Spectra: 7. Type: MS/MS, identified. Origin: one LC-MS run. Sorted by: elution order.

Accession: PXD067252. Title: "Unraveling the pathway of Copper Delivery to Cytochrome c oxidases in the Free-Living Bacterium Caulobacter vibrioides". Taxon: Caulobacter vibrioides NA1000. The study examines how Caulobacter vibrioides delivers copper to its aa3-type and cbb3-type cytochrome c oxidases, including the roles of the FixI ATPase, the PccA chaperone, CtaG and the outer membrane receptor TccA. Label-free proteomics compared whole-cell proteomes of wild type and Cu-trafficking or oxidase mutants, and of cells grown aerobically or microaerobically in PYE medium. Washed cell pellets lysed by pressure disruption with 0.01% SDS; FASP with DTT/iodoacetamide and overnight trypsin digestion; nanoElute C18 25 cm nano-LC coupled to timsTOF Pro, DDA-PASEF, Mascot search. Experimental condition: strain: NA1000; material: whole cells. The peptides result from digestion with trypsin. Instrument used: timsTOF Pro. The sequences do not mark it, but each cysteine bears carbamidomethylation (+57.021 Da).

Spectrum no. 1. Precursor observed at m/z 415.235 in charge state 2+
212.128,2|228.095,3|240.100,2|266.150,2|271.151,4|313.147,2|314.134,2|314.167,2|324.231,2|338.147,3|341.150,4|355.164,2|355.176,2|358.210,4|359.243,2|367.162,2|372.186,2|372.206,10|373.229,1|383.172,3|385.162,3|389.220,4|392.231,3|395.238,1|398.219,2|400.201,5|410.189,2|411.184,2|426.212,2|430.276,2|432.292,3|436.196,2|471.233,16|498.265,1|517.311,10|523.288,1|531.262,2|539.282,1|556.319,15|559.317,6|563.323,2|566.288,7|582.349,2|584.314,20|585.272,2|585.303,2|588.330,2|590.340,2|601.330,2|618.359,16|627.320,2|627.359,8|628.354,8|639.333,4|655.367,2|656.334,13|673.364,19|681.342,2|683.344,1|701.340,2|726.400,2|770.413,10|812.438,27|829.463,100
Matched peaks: [(359.243, "y_3 +LAR"), (430.276, "y_4 +A"), (559.317, "y_5 +E"), (673.364, "y_6 +N"), (271.151, "b_2 +RN"), (400.201, "b_3 +E"), (471.233, "b_4 +A"), (584.314, "b_5 +L"), (656.334, "y_6-NH3"), (383.172, "b_3-NH3"), (372.206, "a_3"), (556.319, "a_5"), (829.463, "precursor")]
Best hit: RNEALAR, probability 98%
Mods: none | Measured neutral mass: 828.455 Da | Order not fixed by the main ion series: A6-R7

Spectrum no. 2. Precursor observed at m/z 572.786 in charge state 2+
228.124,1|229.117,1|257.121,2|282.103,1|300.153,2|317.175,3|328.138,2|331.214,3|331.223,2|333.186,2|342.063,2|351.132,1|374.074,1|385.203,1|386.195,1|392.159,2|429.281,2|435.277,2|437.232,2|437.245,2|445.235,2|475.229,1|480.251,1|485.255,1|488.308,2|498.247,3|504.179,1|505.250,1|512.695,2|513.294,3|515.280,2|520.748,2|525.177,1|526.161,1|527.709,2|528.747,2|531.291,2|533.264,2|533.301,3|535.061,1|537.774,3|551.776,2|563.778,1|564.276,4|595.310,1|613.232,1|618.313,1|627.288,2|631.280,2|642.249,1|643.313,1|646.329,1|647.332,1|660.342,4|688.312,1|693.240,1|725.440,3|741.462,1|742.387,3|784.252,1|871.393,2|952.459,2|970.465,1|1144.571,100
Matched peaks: [(331.223, "y_2 +RR"), (531.291, "y_4 +AE"), (660.342, "y_5 +E"), (480.251, "y_8(2+) +AEV"), (257.121, "b_3 +ANA"), (970.465, "b_9"), (513.294, "y_4-H2O"), (643.313, "y_5-NH3"), (742.387, "y_6-NH3"), (528.747, "y_9-NH3(2+)"), (952.459, "b_9-H2O"), (563.778, "precursor-H2O(2+)"), (564.276, "precursor-NH3(2+)"), (1144.571, "precursor")]
Best hit: ANAEVEAERR, probability 90%
Mods: none | Measured neutral mass: 1143.557 Da | Order not fixed by the main ion series: A1-N2, E4-V5, A7-E8

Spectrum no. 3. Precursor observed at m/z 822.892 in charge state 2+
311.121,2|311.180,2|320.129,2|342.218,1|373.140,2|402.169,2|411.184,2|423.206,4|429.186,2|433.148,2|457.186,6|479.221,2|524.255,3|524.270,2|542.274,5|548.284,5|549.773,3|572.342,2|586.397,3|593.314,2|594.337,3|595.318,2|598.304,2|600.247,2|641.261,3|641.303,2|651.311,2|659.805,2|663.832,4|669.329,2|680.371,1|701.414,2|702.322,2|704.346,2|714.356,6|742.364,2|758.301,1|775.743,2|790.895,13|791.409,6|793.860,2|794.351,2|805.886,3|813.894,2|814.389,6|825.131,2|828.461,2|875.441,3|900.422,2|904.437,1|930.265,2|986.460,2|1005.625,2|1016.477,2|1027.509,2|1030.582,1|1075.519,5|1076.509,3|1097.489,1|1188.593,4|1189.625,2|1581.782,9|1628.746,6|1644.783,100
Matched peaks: [(548.284, "y_4"), (875.441, "y_8"), (1075.519, "y_10 +AE"), (1188.593, "y_11 +I"), (320.129, "b_3 +AM[Oxidation]T"), (457.186, "b_4 +H"), (641.303, "b_6 +IA"), (1097.489, "b_11"), (986.460, "y_9-H2O"), (659.805, "b_13-NH3(2+)"), (790.895, "precursor-CH4SO(2+)"), (813.894, "precursor-H2O(2+)"), (814.389, "precursor-NH3(2+)"), (1644.783, "precursor")]
Best hit: AM[Oxidation]THIAENVGGTHYK, probability 90%
Mods: oxidation on M2 | Measured neutral mass: 1643.769 Da | Order not fixed by the main ion series: A1-T3, N8-G11, T12-K15

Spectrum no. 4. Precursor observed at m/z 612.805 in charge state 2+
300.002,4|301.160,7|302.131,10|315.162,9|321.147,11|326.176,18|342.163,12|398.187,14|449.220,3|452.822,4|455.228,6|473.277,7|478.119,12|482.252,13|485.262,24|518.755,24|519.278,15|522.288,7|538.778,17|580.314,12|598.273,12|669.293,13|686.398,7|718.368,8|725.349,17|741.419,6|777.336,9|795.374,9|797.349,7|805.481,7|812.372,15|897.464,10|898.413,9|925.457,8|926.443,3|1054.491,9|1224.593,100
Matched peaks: [(725.349, "y_5"), (812.372, "y_6 +S"), (925.457, "y_7 +I"), (1054.491, "y_8 +E"), (518.755, "y_8-H2O(2+)"), (482.252, "b_5-H2O"), (1224.593, "precursor")]
Best hit: AVEISHSYYR, probability 90%
Mods: none | Measured neutral mass: 1223.595 Da | Order not fixed by the main ion series: A1-V2, H6-R10

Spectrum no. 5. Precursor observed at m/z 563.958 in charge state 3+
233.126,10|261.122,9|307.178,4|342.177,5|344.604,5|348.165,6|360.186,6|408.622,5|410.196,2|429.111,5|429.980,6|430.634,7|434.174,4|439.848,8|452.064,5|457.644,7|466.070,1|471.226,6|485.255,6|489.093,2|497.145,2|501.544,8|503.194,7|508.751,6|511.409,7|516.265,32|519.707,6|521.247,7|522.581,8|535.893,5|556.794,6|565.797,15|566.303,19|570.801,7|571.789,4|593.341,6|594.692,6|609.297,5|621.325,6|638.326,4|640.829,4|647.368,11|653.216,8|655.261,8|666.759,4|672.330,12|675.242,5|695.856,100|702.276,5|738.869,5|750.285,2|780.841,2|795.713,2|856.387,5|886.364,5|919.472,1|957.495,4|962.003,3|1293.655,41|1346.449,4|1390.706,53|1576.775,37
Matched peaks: [(516.265, "y_10(2+)"), (565.797, "y_11(2+) +V"), (1293.655, "y_12 +Y"), (1390.706, "y_13 +P"), (695.856, "y_13(2+)"), (1576.775, "y_15 +GE"), (556.794, "y_11-H2O(2+)"), (638.326, "y_12-H2O(2+)"), (233.126, "internal PY-CO"), (261.122, "internal PY"), (566.303, "y_11(2+) isotope")]
Best hit: LGEPYVTTRPGAEGSR, probability 90%
Mods: none | Measured neutral mass: 1688.852 Da | Order not fixed by the main ion series: G2-E3, T7-R16

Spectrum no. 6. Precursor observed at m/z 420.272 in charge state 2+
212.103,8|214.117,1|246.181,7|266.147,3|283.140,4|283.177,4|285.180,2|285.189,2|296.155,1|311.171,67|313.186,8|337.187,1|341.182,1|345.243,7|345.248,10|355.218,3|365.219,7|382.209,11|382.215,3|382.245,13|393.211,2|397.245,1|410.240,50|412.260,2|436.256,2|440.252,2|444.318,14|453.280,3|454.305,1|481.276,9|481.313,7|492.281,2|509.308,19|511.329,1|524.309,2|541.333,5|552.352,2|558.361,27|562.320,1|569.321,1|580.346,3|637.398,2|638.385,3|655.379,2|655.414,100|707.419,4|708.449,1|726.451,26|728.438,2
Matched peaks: [(246.181, "y_2 +VK"), (345.248, "y_3 +V"), (444.318, "y_4 +V"), (558.361, "y_5 +N"), (655.414, "y_6 +P"), (726.451, "y_7 +A"), (541.333, "y_5-NH3"), (638.385, "y_6-NH3"), (355.218, "y_7-NH3(2+)"), (212.103, "internal PN"), (214.117, "internal NV"), (283.140, "internal APN"), (311.171, "internal PNV"), (313.186, "internal NVV"), (382.209, "internal APNV"), (410.240, "internal PNVV"), (509.308, "internal PNVVV")]
Best hit: IAPNVVVK, probability 99%
Mods: none | Measured neutral mass: 838.529 Da | Order not fixed by the main ion series: V7-K8

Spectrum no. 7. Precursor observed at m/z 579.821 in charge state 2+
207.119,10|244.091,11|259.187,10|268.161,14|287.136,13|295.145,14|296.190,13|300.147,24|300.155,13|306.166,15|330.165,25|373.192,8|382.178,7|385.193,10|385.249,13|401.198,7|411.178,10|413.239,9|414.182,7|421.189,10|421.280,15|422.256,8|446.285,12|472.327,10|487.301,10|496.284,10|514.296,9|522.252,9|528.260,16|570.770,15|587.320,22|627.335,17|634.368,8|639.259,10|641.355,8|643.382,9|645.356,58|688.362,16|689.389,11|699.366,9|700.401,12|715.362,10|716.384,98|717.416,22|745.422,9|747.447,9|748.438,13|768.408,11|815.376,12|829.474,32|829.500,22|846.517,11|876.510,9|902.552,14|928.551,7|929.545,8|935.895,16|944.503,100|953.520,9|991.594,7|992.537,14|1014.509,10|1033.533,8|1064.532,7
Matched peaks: [(645.356, "y_5"), (716.384, "y_6 +A"), (829.474, "y_7 +L"), (944.503, "y_8 +D"), (330.165, "b_3 +TLD"), (287.136, "y_2-NH3"), (627.335, "y_5-H2O"), (699.366, "y_6-NH3"), (300.155, "internal DLA"), (413.239, "internal LDLA")]
Best hit: TLDLAEVIER, probability 90%
Mods: none | Measured neutral mass: 1157.627 Da | Order not fixed by the main ion series: T1-L2, E6-R10